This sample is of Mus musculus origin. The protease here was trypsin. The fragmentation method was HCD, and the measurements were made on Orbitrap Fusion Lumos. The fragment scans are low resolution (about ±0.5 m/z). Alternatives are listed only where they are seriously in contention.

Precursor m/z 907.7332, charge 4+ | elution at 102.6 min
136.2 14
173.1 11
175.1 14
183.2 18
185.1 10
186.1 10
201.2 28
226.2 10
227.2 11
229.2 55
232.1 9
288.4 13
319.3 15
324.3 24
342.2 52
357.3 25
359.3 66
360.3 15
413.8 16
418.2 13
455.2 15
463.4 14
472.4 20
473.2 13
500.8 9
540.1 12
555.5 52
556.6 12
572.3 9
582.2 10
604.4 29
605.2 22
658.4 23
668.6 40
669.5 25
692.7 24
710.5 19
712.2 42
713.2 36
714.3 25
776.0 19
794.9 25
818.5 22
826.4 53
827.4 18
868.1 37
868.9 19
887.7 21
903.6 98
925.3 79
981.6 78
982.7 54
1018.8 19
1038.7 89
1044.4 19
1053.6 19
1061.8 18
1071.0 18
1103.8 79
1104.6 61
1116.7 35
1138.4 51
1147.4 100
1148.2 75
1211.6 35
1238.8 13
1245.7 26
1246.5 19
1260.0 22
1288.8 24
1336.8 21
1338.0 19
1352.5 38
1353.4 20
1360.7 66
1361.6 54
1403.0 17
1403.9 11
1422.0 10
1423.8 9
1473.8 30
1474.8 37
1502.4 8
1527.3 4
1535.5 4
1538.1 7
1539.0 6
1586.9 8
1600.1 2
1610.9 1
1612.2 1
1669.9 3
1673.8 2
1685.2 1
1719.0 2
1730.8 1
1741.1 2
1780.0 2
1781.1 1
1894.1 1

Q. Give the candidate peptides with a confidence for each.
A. YRRNELFLDVLESVNLLMSPQGQVLSAHVSGR, 0.99

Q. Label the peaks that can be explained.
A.
175.1	y1
232.1	y2
319.3	y3
357.3	y7(2+)
413.8	y8(2+)
418.2	y4
463.4	y9(2+)
572.3	b4-H2O
604.4	b9(2+)
668.6	y13(2+)
692.7	b17(3+)
710.5	b11(2+)
818.5	b13(2+)
826.4	y8
827.4	y8 M+1
868.1	b14(2+)
925.3	y9
981.6	b16(2+)
1053.6	y10
1071.0	b28(3+)
1103.8	b18(2+) or y30(3+)
1147.4	b19(2+)
1211.6	y23(2+)
1238.8	y12
1352.5	b23(2+)
1535.5	y15-H2O
1780.0	y17
1781.1	y17 M+1
1894.1	y18

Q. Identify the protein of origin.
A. AP-2 complex subunit mu (Ap2m1, P84091), residues 168 to 199.

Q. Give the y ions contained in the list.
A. y1, y2, y3, y4, y7, y8, y9, y10, y12, y13, y17, y18 and y23.

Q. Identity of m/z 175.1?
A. The peak at m/z 175.1 is y1: the last residue (R), charge 1+.

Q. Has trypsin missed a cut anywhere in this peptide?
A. Cleavage did not occur after R2 and R3; the total is 2.